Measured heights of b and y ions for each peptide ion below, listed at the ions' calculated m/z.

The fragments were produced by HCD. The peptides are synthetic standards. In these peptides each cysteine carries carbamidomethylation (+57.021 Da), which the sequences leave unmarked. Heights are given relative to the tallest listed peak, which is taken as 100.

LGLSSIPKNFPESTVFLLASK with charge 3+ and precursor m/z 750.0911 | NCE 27
147.113 3 y1
171.113 11 b2
234.145 7 y2
284.197 12 b3
305.182 10 y3
371.229 11 b4
418.266 9 y4
458.261 7 b5
529.306 4 b10(2+)
531.350 8 y5
571.345 7 b6
596.335 26 y11(2+)
642.353 5 b12(2+)
669.869 3 y12(2+)
678.419 31 y6
736.393 3 b14(2+)
777.487 12 y7
790.938 4 y14(2+)
839.464 100 y15(2+)
859.462 3 b16(2+)
878.535 9 y8
896.006 14 y16(2+)
910.536 5 b9
939.522 22 y17(2+)
965.567 22 y9
983.038 46 y18(2+)
1039.580 6 y19(2+)
1057.604 15 b10
1068.091 19 y20(2+)
1094.609 9 y10
1191.662 27 y11
1338.730 4 y12
1452.773 4 y13

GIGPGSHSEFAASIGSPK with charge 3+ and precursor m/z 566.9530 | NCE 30
147.113 4 y1
171.113 16 b2
228.134 5 b3
244.166 15 y2
251.155 1 y5(2+)
294.671 1 y6(2+)
325.187 1 b4
330.190 1 y7(2+)
331.198 3 y3
388.219 11 y4
501.303 6 y5
520.743 1 b11(2+)
588.335 15 y6
615.809 5 y12(2+)
659.372 13 y7
687.836 4 y14(2+)
728.347 1 b16(2+)
730.409 7 y8
736.362 18 y15(2+)
764.873 100 y16(2+)
877.478 5 y9
969.442 1 b10
1006.520 2 y10
1040.480 1 b11
1093.552 5 y11
1198.549 1 b13
1230.611 1 y12
1374.665 1 y14

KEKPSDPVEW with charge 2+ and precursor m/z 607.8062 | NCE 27
205.097 47 y1
258.145 5 b2
334.140 28 y2
343.179 1 b6(2+)
386.240 19 b3
391.706 7 b7(2+)
433.208 2 y3
441.240 24 b8(2+)
505.761 88 b9(2+)
530.261 30 y4
570.325 2 b5
645.288 2 y5
685.352 51 b6
782.404 5 b7
829.373 20 y7
881.473 100 b8
957.468 7 y8
1010.515 68 b9
1086.510 7 y9

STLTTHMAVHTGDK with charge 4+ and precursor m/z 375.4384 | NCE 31
147.113 35 y1
189.087 34 b2
262.140 17 y2
279.138 16 y5(2+)
319.161 27 y3
328.672 5 y6(2+)
332.496 15 y9(3+)
360.515 5 b10(3+)
364.190 11 y7(2+)
366.178 13 y10(3+)
394.197 11 b11(3+)
399.861 18 y11(3+)
413.205 3 b12(3+)
420.209 72 y4
429.711 16 y8(2+)
437.556 3 y12(3+)
498.240 100 y9(2+)
548.764 31 y10(2+)
557.268 42 y5
590.793 6 b11(2+)
599.288 30 y11(2+)
656.336 28 y6
727.373 54 y7
858.414 62 y8
995.473 13 y9

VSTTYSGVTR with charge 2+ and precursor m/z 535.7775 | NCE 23
175.119 3 y1
187.108 42 b2
276.167 8 y2
288.155 4 b3
341.680 4 y6(2+)
375.235 4 y3
389.203 12 b4
392.203 7 y7(2+)
432.257 23 y4
442.727 43 y8(2+)
486.243 17 y9(2+)
519.289 73 y5
552.266 11 b5
639.298 3 b6
682.352 100 y6
696.320 1 b7
783.400 97 y7
795.388 1 b8
884.447 94 y8
971.479 60 y9

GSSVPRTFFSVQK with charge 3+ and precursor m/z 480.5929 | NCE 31
138.089 1 y2(2+)
145.061 10 b2
147.113 16 y1
232.093 2 b3
275.171 6 y2
304.674 1 y5(2+)
374.240 2 y3
461.272 5 y4
506.782 1 y8(2+)
555.309 100 y9(2+)
604.843 14 y10(2+)
648.359 42 y11(2+)
691.875 1 y12(2+)
755.409 1 y6
832.431 1 b8
856.456 1 y7
1109.610 2 y9

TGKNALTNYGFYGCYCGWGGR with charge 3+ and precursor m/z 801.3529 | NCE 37
159.076 14 b2
175.119 44 y1
232.140 12 y2
289.162 42 y3
401.214 13 b4
472.251 22 b5
475.241 22 y4
532.263 66 y5
692.293 55 y6
800.426 18 b8
855.357 56 y7
1015.387 24 y8
1020.511 11 b10
1072.409 100 y9
1235.472 47 y10

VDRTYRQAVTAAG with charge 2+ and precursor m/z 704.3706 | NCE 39
147.076 33 y2
215.103 10 b2
218.114 7 y3
319.161 6 y4
371.204 16 b3
396.212 36 b6(2+)
460.241 12 b7(2+)
472.251 5 b4
495.759 14 b8(2+)
545.294 11 b9(2+)
595.817 19 b10(2+)
597.323 100 y11(2+)
631.336 15 b11(2+)
635.315 9 b5
654.836 3 y12(2+)
666.855 8 b12(2+)
773.426 4 y8
791.416 8 b6
936.490 11 y9
1037.537 21 y10

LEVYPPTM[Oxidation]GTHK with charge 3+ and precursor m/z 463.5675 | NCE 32
147.113 9 y1
243.134 44 b2
284.172 3 y2
342.202 8 b3
345.666 1 y6(2+)
394.192 10 y7(2+)
442.241 4 y4
442.718 100 y8(2+)
505.266 2 b4
524.250 6 y9(2+)
589.276 5 y5
602.318 2 b5
638.306 1 y11(2+)
690.324 5 y6
699.371 1 b6
787.377 24 y7
884.429 26 y8